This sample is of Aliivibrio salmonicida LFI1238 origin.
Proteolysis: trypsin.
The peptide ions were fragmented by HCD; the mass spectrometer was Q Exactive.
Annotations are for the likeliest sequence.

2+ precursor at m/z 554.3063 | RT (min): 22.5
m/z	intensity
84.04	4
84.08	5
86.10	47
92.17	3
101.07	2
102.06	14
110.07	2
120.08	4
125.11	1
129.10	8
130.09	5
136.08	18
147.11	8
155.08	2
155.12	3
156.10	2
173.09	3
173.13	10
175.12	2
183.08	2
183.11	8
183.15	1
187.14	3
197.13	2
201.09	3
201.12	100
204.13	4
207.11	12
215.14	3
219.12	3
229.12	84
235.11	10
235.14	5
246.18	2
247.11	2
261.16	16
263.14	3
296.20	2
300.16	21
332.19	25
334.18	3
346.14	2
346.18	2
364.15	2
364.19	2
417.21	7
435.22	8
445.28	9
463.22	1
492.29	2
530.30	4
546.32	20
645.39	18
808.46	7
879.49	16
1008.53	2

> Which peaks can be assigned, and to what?
y1 +K 147.11, y2 +G 204.13, y3 +G 261.16, y4 +A 332.19, y5 +I 445.28, y6 +T 546.32, y7 +V 645.39, y8 +Y 808.46, y9 +A 879.49, y10 +E 1008.53, b2 +VE 229.12, b3 +A 300.16, b4 +Y 463.22, y1-H2O 129.10, y1-NH3 130.09, a2 201.12, a4 435.22, internal EA-CO 173.09, internal EA-H2O 183.08, internal TI-CO 187.14, internal TI-H2O 197.13, internal EA 201.09, internal AY-CO 207.11, internal TI 215.14, internal AY 235.11, internal YV-CO 235.14, internal YV 263.14, internal AYV 334.18, internal EAY-H2O 346.14, internal YVT-H2O 346.18, internal EAY 364.15, internal YVT 364.19, Imm-E-H2O 84.04, Imm-K-NH3 84.08, Imm-L/I 86.10, Imm-E 102.06, Imm-Y 136.08

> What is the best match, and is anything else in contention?
VEAYVTIAGGK
Est. probability: 0.99
Other candidates: nothing close